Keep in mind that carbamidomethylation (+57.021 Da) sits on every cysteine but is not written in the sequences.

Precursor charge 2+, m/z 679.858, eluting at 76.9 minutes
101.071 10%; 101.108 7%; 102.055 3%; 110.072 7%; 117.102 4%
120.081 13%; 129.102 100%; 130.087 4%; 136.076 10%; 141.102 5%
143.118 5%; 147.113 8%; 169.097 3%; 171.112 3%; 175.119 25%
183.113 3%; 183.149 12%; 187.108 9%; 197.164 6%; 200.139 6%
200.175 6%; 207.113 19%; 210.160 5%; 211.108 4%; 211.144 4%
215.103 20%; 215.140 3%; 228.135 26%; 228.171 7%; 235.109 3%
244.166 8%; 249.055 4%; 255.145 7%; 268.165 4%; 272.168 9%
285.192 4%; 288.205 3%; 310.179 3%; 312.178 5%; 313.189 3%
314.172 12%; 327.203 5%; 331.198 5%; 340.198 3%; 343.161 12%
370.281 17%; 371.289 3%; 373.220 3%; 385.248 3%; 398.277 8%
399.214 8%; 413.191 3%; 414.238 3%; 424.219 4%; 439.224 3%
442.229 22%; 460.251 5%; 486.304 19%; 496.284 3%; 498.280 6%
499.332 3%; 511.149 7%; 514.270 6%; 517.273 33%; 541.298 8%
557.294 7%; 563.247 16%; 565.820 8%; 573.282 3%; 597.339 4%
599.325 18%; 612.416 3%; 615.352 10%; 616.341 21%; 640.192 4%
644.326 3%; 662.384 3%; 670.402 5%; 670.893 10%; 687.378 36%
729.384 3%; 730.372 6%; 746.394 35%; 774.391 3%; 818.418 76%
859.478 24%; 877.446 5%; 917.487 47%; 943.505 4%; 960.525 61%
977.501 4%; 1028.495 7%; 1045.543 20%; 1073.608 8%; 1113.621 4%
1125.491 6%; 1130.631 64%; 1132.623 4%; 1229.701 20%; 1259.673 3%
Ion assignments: 175.119 -> y1+, 272.168 -> y2+, 373.220 -> y3+, 460.251 -> y4+, 517.273 -> y5+, 616.341 -> y6+, 687.378 -> y7+, 818.418 -> y8+, 917.487 -> y9+, 1045.543 -> y10+, 215.103 -> b2+, 314.172 -> b3+, 442.229 -> b4+, 541.298 -> b5+, 255.145 -> y2-NH3+, 514.270 -> y10-H2O++, 424.219 -> b4-H2O+, 187.108 -> a2+, 414.238 -> a4+, 228.135 -> internal AVG, 327.203 -> internal VQV, 343.161 -> internal DVQ, 101.071 -> imm. Q
Suggested sequence: VDVQVMAVGSTPR (secure)
Theoretical neutral mass: 1357.7024 Da
Bond coverage: 11 of 12
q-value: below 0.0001
Source protein: Butyrophilin-like protein 2 (Btnl2, O70355)
Species: Mus musculus
Likely also present: KVGITLFTVSHR (2+, m/z 679.40): 228.171 -> b2+, 285.192 -> b3+, 312.178 -> y2+, 398.277 -> b4+, 498.280 -> y4+, 599.325 -> y5+, 746.394 -> y6+, 859.478 -> y7+, 960.525 -> y8+, 1073.608 -> y9+, 1130.631 -> y10+, 1229.701 -> y11+

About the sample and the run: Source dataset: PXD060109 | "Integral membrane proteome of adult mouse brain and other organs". The sample was sourced from Mus musculus. For digestion, trypsin was used.